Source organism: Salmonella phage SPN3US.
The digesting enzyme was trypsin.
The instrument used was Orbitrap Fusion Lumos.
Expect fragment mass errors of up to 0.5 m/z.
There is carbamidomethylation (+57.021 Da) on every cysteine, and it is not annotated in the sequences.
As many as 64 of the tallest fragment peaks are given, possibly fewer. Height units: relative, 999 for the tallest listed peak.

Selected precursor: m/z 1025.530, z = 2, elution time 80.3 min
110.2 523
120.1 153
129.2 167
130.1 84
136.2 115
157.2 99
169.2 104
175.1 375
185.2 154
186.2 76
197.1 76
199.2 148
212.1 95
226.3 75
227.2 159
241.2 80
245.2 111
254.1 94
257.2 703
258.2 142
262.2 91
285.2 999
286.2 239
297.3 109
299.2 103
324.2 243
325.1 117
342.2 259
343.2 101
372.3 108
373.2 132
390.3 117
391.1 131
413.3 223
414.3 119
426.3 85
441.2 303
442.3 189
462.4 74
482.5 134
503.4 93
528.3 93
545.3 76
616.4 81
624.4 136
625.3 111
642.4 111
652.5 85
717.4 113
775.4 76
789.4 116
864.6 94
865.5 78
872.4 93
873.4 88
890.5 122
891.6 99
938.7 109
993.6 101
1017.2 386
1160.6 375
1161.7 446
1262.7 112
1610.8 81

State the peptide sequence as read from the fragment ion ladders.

The neutral mass is 2049.045 Da for the 2+ precursor at m/z 1025.530.

y ladder, read from the C-terminal end, beginning with water plus a proton (19.018):
y1 175.1: +156.1 = R
y2 262.2: +87.1 = S
y3 390.3: +128.1 = K/Q
y4 503.4: +113.1 = L/I
y5 616.4: +113.0 = L/I
y6 717.4: +101.0 = T
y7 864.6: +147.2 = F
y 1160.6: +296.0 = unidentified residues
From the last y ion to the intact peptide (MH+): 889.5 = unidentified residues

b ions, from the N-terminus, starting at a proton (1.007):
b2 285.2: +284.2 = a gap (could be F + H, or H + M(+15.99), or K/Q + R, in either order)
b3 342.2: +57.0 = G
b4 441.2: +99.0 = V
b5 528.3: +87.1 = S
b6 642.4: +114.1 = N
b7 789.4: +147.0 = F
b8 890.5: +101.1 = T

These singly charged ions give only part of the sequence: [284.2]GVSNFT[296.0]FTLL(K/Q)SR. L stands for leucine or isoleucine, which have the same mass.

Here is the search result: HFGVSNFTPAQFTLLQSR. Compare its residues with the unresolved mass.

HF weighs 284.127, for the gap of 284.2.
PAQ weighs 296.148, for the gap of 296.0.
Whole peptide: calculated 2049.043 Da, measured 2049.045.

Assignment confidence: 0.99
Ions assigned: [(175.1, "y(1)"), (262.2, "y(2)"), (390.3, "y(3)"), (503.4, "y(4)"), (616.4, "y(5)"), (717.4, "y(6)"), (864.6, "y(7)"), (1160.6, "y(10)"), (285.2, "b(2)"), (342.2, "b(3)"), (441.2, "b(4)"), (528.3, "b(5)"), (642.4, "b(6)"), (789.4, "b(7)"), (890.5, "b(8)"), (938.7, "b(17)²⁺"), (157.2, "y(1)-H2O"), (245.2, "y(2)-NH3"), (372.3, "y(3)-H2O"), (373.2, "y(3)-NH3"), (324.2, "b(3)-H2O"), (624.4, "b(6)-H2O"), (872.4, "b(8)-H2O"), (257.2, "a(2)"), (413.3, "a(4)"), (120.1, "imm F")]